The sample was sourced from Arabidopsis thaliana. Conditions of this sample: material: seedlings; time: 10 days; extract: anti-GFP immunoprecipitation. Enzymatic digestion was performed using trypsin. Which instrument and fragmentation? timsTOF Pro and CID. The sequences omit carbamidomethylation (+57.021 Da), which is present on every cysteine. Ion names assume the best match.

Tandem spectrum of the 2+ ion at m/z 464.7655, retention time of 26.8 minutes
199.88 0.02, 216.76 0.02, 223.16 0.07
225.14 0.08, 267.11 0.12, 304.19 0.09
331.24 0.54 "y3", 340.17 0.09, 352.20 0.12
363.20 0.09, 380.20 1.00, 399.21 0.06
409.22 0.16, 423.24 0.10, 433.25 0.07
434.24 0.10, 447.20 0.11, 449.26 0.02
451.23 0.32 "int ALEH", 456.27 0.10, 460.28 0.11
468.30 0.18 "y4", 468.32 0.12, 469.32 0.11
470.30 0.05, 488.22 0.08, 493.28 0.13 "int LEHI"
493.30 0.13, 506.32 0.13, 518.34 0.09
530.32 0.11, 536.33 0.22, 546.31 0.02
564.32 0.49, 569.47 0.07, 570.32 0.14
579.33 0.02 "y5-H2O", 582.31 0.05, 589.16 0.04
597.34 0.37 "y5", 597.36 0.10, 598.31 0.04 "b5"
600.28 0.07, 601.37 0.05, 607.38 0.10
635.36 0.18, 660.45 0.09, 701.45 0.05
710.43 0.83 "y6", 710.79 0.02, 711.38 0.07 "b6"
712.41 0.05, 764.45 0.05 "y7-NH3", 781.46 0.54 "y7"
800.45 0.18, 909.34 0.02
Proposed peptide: FALEHIAK [confident, 99%]
Formula: C44H69N11O11
Theoretical neutral mass: 927.5178 Da
Error: -1.5 ppm
Matched intensity: 37%
Cleavages seen: 6 of 7
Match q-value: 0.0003
Precursor neutral mass: 927.516 Da
Residues whose order the peaks leave open: A7-K8